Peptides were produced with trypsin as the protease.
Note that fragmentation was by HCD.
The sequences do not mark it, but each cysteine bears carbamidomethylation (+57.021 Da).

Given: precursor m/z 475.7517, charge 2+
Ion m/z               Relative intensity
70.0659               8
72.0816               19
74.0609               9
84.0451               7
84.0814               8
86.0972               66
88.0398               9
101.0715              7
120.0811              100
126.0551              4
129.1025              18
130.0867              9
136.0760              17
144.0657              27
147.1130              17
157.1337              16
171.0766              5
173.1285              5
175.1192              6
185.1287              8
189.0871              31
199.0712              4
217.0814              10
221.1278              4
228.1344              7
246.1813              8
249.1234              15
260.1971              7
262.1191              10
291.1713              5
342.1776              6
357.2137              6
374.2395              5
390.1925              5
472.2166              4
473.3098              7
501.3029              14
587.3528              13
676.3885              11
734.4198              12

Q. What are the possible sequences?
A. DTFNVQVK (prob. 0.99)

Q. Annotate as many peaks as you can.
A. 72.0816 -> imm V, 74.0609 -> imm T, 84.0451 -> imm Q-NH3, 84.0814 -> imm K-NH3, 88.0398 -> a1, 101.0715 -> imm Q, 120.0811 -> imm F, 129.1025 -> y1-H2O, 130.0867 -> y1-NH3, 147.1130 -> y1, 189.0871 -> a2, 199.0712 -> b2-H2O, 217.0814 -> b2, 221.1278 -> internal TF-CO, 228.1344 -> internal VQ, 246.1813 -> y2, 249.1234 -> internal TF, 262.1191 -> internal FN, 342.1776 -> internal NVQ, 357.2137 -> y3-NH3, 374.2395 -> y3, 473.3098 -> y4, 587.3528 -> y5, 734.4198 -> y6

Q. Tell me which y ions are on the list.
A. y1, y2, y3, y4, y5 and y6.

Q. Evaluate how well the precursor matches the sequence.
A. Compared with the calculated m/z (475.7507), the error amounts to +2.1 ppm.

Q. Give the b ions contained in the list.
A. b2.

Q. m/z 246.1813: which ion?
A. Peak at m/z 246.1813, assigned y2: the last 2 residues (VK), charge 1+.